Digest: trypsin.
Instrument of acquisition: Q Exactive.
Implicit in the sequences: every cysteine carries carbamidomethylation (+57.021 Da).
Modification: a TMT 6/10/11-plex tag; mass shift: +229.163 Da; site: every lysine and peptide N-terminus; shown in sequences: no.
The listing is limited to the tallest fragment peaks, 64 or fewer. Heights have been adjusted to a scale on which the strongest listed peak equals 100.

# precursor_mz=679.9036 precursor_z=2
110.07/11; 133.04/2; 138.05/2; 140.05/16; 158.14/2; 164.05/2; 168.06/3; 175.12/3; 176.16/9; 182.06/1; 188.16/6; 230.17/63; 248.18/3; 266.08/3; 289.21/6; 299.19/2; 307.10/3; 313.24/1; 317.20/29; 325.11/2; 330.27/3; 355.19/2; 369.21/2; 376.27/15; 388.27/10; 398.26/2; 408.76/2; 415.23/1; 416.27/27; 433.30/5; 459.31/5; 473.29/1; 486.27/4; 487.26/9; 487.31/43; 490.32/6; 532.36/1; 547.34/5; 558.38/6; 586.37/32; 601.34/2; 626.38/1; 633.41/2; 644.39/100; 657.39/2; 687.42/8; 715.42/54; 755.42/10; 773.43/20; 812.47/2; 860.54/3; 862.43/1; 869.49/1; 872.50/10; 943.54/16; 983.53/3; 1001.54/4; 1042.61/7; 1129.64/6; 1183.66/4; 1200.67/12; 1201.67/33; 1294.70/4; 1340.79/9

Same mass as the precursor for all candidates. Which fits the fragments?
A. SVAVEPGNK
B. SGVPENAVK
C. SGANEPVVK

SVAVEPGNK, option A.

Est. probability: 0.99
Ion assignments: 376.27 (y1) | 490.32 (y2) | 547.34 (y3) | 644.39 (y4) | 773.43 (y5) | 872.50 (y6) | 943.54 (y7) | 1042.61 (y8) | 317.20 (b1) | 416.27 (b2) | 487.31 (b3) | 586.37 (b4) | 715.42 (b5) | 812.47 (b6) | 869.49 (b7) | 983.53 (b8) | 473.29 (y2-NH3) | 626.38 (y4-H2O) | 755.42 (y5-H2O) | 398.26 (b2-H2O) | 289.21 (a1) | 388.27 (a2) | 459.31 (a3) | 558.38 (a4) | 687.42 (a5) | 230.17 (whole tag)